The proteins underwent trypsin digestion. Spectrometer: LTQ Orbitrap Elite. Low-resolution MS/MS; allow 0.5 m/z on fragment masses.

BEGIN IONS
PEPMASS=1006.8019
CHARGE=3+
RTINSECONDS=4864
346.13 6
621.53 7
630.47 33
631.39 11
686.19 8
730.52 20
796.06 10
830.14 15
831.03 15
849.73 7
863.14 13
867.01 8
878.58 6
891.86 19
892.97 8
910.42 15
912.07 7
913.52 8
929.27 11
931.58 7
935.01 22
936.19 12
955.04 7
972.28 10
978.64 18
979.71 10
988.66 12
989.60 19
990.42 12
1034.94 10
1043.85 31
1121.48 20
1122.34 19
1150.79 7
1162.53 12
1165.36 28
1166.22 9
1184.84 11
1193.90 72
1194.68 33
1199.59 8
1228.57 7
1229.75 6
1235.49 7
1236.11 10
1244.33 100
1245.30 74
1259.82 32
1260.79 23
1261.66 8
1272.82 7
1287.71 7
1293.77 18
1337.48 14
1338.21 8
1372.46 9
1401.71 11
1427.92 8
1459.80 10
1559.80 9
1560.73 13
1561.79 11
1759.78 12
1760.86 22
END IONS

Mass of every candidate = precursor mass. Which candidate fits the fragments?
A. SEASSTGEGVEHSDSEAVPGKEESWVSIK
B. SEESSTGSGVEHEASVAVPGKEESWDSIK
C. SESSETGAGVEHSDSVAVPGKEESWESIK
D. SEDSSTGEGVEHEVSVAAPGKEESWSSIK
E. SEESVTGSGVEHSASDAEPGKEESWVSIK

Candidate E: SEESVTGSGVEHSASDAEPGKEESWVSIK. Count of matched b and y ions: 13 for A, 7 for B, 9 for C, 4 for D and 23 for E.

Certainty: 99%
Fragment assignments: b3 = 346.13, y11++ = 630.47, y13++ = 730.52, y23+++ = 796.06, y25+++ = 863.14, y16++ = 867.01, y26+++ or b26+++ = 891.86, y17++ = 910.42, y27+++ = 935.01, y19++ = 1043.85, y21++ = 1121.48, b23++ = 1150.79, y10 = 1162.53, y22++ = 1165.36, y23++ or b24++ = 1193.90, b12 = 1199.59, y24++ = 1244.33, y11 = 1259.82, y11 M+1 = 1260.79, y25++ = 1293.77, y26++ = 1337.48, y27++ = 1401.71, b28-H2O++ = 1427.92, y13 = 1459.80, b16 = 1559.80, b18 = 1759.78